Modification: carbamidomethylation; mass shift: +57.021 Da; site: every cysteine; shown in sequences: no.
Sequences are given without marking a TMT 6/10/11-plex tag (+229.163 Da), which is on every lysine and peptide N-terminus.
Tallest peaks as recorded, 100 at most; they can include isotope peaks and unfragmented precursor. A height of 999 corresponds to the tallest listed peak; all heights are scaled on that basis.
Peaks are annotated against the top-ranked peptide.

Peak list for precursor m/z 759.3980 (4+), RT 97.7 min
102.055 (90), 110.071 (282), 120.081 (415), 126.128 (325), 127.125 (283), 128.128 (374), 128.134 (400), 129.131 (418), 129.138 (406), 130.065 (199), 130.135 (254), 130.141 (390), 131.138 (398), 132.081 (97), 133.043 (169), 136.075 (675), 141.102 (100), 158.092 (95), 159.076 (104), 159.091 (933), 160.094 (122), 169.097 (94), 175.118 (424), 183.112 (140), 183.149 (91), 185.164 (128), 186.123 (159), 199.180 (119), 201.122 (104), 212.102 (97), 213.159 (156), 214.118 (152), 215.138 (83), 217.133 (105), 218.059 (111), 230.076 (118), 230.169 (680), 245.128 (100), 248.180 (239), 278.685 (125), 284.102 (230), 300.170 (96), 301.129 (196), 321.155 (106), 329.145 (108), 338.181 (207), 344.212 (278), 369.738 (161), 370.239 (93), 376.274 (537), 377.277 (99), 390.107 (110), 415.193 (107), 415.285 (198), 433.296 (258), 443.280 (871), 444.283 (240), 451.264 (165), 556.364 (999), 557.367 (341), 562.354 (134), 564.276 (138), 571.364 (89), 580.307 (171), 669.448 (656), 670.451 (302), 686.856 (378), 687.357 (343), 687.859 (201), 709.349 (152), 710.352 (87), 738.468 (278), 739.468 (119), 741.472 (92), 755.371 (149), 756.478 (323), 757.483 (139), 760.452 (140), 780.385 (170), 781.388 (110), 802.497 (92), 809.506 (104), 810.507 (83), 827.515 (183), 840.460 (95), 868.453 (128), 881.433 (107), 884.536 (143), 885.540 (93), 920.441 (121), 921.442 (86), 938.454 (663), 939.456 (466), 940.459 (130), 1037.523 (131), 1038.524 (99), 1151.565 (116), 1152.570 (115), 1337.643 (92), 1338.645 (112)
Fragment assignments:
175.118 → y1 +R
338.181 → y2 +Y
451.264 → y3 +L
580.307 → y4 +E
709.349 → y5 +E
780.385 → y6 +A
881.433 → y7 +T
938.454 → y8 +G
1037.523 → y9 +V
1151.565 → y10 +N
1337.643 → y11 +W
344.212 → b1 +N
443.280 → b2 +V
556.364 → b3 +L
669.448 → b4 +L
756.478 → b5 +S
827.515 → b6 +A
884.536 → b7 +G
158.092 → y1-NH3
321.155 → y2-NH3
920.441 → y8-H2O
738.468 → b5-H2O
809.506 → b6-H2O
415.285 → a2
159.076 → int. SA
183.112 → int. LS-H2O
185.164 → int. VL-CO
186.123 → int. NV-CO
201.122 → int. LS
213.159 → int. VL
214.118 → int. NV
218.059 → int. GC
230.076 → int. DN
300.170 → int. IW
301.129 → int. WN
329.145 → int. DNV
390.107 → int. CDN
102.055 → imm E
133.043 → imm C(cam)
136.075 → imm Y
159.091 → imm W
230.169 → cleaved tag
126.128 → tag reporter
127.125 → tag reporter
128.128 → tag reporter
128.134 → tag reporter
129.131 → tag reporter
129.138 → tag reporter
130.135 → tag reporter
130.141 → tag reporter
131.138 → tag reporter
160.094 → imm W isotope
444.283 → b2 isotope
557.367 → b3 isotope
670.451 → b4 isotope
710.352 → y5 isotope
739.468 → b5-H2O isotope
757.483 → b5 isotope
781.388 → y6 isotope
810.507 → b6-H2O isotope
885.540 → b7 isotope
921.442 → y8-H2O isotope
939.456 → y8 isotope
940.459 → y8 2nd isotope
1038.524 → y9 isotope
1152.570 → y10 isotope
1338.645 → y11 isotope
Candidates:
* NVLLSAGCDNVVLIWNVGTAEELYR, 99%
Molecular formula: C132[13C]4H217N34[15N]O41S; Calculated monoisotopic mass: 3033.5796 Da; Error: -5.5 ppm; Explained intensity: 75%; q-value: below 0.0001; Protein: Coronin-1B (Coro1b, Q9WUM3); Position in protein: 146-170; Species: Mus musculus; Measured neutral mass: 3033.563 Da; Residues the ladder does not order: C8-I14

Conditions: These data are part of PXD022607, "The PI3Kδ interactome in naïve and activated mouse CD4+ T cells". The analysed material came from Mus musculus. The peptides come from proteins digested with trypsin. Recorded with HCD fragmentation (instrument: Q Exactive Plus).